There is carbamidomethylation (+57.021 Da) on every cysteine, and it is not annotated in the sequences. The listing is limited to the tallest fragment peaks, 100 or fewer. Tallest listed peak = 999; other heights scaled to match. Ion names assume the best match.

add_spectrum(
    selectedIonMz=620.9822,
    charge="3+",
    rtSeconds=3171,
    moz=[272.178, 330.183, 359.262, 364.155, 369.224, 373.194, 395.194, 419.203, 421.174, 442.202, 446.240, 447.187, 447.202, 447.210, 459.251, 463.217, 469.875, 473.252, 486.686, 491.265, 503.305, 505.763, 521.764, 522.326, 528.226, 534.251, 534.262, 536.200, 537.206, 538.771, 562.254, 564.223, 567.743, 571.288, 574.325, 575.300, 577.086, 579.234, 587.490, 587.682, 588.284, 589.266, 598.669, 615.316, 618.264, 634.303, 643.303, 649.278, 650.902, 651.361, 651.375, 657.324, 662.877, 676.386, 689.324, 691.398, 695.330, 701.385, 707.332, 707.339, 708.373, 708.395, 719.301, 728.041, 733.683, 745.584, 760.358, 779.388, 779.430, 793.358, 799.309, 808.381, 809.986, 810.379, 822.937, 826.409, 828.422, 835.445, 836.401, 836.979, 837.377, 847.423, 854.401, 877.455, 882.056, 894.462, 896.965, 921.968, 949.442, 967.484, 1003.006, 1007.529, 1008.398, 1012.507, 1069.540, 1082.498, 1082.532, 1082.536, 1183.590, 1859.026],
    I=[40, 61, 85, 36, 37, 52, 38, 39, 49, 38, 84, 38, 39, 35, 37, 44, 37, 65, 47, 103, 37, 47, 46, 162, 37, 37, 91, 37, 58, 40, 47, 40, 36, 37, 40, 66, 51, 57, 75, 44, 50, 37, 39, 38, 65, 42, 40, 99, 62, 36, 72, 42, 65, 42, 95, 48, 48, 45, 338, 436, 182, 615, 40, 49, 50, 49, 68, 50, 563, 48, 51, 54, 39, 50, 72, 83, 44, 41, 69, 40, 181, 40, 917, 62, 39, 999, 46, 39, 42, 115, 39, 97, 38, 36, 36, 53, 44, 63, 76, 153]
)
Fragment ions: 359.262 (y3); 522.326 (y4); 651.375 (y5); 708.395 (y6); 779.430 (y7); 894.462 (y8); 1007.529 (y9); 491.265 (b4); 707.339 (b6); 854.401 (b7); 967.484 (b8); 1082.532 (b9); 808.381 (b14++); 473.252 (b4-H2O); 689.324 (b6-H2O); 836.401 (b7-H2O); 837.377 (b7-NH3); 826.409 (a7); 615.316 (precursor-NH3+++); 421.174 (int(AGEY)); 463.217 (int(GEYL))
Proposed peptides:
#1 KNTFTDFIDAGEYLVK - 0.99
Modified residues: none; Molecular formula: C86H129N19O27; Matched intensity: 53%; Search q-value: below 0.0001; Protein's organism: Chryseobacterium nematophagum; Precursor neutral mass: 1859.925 Da; Order not shown by the fragments: K1-F4, T5-D6, V15-K16

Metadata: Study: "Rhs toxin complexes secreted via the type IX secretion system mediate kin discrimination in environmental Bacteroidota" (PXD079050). Sample from Chryseobacterium nematophagum. Protease used: trypsin. The measurements were made on timsTOF HT.